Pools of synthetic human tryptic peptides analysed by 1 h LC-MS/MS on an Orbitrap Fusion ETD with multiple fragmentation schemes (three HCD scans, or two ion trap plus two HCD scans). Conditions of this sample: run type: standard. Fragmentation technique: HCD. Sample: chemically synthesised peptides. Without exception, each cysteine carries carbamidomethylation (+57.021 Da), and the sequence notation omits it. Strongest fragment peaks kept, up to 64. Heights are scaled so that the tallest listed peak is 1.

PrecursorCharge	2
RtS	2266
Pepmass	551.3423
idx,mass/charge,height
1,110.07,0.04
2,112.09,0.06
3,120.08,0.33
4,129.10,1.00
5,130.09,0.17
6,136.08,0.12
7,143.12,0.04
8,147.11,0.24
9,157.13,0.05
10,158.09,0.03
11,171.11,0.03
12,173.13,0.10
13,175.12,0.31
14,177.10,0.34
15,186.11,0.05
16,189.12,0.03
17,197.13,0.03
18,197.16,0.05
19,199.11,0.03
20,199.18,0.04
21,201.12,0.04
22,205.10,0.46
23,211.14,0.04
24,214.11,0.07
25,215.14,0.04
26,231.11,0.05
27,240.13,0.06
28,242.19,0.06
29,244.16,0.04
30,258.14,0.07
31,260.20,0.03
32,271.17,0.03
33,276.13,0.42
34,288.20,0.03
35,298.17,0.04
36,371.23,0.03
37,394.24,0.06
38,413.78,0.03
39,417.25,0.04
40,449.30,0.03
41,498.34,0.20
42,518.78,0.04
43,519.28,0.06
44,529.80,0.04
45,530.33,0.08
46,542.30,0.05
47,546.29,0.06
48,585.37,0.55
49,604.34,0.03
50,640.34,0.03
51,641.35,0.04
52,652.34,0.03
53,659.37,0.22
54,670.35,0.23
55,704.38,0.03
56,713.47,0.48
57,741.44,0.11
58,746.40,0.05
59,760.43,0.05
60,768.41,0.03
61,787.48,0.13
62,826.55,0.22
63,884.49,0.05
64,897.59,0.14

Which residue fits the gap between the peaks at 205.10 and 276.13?
The residue matching the gap of 71.03 is alanine (A), residue mass 71.04.

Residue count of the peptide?
Its length is 10 residues.

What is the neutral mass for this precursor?
M = (m/z − 1.00728) × 2 = 1100.670 Da.

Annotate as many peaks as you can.
y1 (175.12); y2 (288.20); y4 (498.34); y5 (585.37); y6 (713.47); y7 (826.55); y7++ (413.78); y8 (897.59); b2 (205.10); b3 (276.13); b6 (604.34); y1-NH3 (158.09); y2-NH3 (271.17); a2 (177.10); internal PL (211.14); internal LK (242.19); internal SPL (298.17); imm. R-NH3 (112.09); imm. F (120.08)

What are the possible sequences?
GFALKSPLIR
Confidence in the match: 99%

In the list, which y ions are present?
y1, y2, y4, y5, y6, y7 and y8.